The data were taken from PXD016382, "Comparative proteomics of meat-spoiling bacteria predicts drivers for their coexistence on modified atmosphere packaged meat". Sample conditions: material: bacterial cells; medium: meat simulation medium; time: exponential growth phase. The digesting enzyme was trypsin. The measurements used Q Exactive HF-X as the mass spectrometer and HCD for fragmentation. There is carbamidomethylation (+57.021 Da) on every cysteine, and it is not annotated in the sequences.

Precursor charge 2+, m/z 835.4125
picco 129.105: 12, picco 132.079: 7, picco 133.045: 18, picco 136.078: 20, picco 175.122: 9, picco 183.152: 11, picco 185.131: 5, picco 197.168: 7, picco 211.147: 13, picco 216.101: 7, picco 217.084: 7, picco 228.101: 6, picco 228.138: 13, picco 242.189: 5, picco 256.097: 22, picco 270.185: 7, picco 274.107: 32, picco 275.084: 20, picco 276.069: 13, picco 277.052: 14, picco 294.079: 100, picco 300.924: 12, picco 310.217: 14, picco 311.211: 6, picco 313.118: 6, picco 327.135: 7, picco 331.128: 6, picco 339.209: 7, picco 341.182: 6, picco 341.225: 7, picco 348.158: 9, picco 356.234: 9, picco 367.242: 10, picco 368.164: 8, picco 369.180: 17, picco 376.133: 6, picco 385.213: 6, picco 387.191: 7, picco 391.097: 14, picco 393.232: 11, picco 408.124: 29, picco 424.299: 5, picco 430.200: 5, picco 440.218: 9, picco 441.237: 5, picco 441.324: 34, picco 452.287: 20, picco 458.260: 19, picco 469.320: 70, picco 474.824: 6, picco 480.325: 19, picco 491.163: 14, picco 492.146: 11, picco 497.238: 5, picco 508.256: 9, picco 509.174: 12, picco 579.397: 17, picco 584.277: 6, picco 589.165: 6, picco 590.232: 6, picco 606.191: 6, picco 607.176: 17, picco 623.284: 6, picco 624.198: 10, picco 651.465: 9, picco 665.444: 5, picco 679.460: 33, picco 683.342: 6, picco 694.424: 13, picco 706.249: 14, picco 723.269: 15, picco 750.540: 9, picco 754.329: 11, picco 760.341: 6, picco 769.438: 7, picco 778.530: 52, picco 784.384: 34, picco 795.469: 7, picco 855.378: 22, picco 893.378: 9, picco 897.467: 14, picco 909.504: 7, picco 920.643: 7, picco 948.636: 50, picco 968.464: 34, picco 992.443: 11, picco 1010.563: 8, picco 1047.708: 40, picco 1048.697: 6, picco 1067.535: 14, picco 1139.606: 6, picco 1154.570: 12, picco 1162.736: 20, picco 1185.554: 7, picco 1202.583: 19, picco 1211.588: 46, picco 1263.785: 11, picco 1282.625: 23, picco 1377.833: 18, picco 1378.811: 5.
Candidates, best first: {"DGTLAGSVLTMDDAFR with an M+1 precursor": "90%"}
Mods: none
Chemical formula: C70H113N19O26S
Explained intensity: 21%
Cleavages seen: 12 of 15
Order not fixed by the main ion series: D1-T3, A14-F15
Identified fragments: 175.122 -> y1 +R, 393.232 -> y3 +AF, 508.256 -> y4 +D, 623.284 -> y5 +D, 754.329 -> y6 +M, 855.378 -> y7 +T, 968.464 -> y8 +L, 1067.535 -> y9 +V, 1154.570 -> y10 +S, 1211.588 -> y11 +G, 1282.625 -> y12 +A, 274.107 -> b3 +DGT, 387.191 -> b4 +L, 256.097 -> b3-H2O, 369.180 -> b4-H2O, 440.218 -> b5-H2O, 497.238 -> b6-H2O, 584.277 -> b7-H2O, 683.342 -> b8-H2O, 216.101 -> int. AGS